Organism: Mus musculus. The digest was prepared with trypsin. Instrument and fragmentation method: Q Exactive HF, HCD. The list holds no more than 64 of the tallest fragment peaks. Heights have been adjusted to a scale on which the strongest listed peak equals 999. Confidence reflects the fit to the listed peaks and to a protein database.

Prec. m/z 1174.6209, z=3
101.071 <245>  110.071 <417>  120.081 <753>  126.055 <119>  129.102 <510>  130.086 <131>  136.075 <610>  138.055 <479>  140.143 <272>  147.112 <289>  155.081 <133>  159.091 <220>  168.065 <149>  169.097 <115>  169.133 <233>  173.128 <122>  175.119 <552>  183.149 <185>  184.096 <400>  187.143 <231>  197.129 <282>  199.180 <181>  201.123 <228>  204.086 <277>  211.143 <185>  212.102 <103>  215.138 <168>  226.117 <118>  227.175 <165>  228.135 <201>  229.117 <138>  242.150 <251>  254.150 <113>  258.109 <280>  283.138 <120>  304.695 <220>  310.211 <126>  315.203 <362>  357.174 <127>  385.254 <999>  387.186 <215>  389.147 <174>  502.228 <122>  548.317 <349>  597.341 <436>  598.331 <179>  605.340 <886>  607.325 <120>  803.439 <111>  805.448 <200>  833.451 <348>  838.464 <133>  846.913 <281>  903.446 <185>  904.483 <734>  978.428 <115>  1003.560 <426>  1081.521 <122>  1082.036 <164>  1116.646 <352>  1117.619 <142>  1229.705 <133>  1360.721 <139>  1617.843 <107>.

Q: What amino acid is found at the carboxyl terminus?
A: Arginine, symbol R.

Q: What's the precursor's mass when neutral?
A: It comes to 3520.841 Da, via (m/z − 1.00728) × 3.

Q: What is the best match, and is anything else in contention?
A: LQVEHPVTEC[Carbamidomethyl]ITGLDLVQEMILVAK[Succinyl]GYPLR
Posterior probability: 99%

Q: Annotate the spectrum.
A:
385.254 → y3
605.340 → y5
904.483 → b8
136.075 → Imm-Y
175.119 → y1
1003.560 → y8
110.071 → Imm-H
1116.646 → y9
548.317 → y4
833.451 → y6
197.129 → PV internal
846.913 → b15^2
258.109 → QE internal
242.150 → b2
101.071 → Imm-Q
169.133 → PV-28 internal
187.143 → IT-28 internal
201.123 → VT internal
387.186 → TGLD internal
228.135 → QV internal
183.149 → PL-28 internal
903.446 → b16^2
211.143 → PL internal
199.180 → IL-28 internal
389.147 → QEM internal
215.138 → IT internal
227.175 → IL internal
229.117 → VE internal
1229.705 → y10
357.174 → QVE internal
502.228 → QEMI internal
173.128 → VT-28 internal
607.325 → b5
803.439 → b7
1617.843 → y13

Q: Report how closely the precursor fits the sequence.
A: The calculated value is m/z 1174.6176, and the resulting error is +2.8 ppm.

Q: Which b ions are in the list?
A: b2, b5, b7, b8, b15 and b16.

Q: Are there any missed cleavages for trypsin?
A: Zero.

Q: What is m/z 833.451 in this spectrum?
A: The m/z 833.451 peak is y6, meaning the last 6 residues (KGYPLR), charge 1+.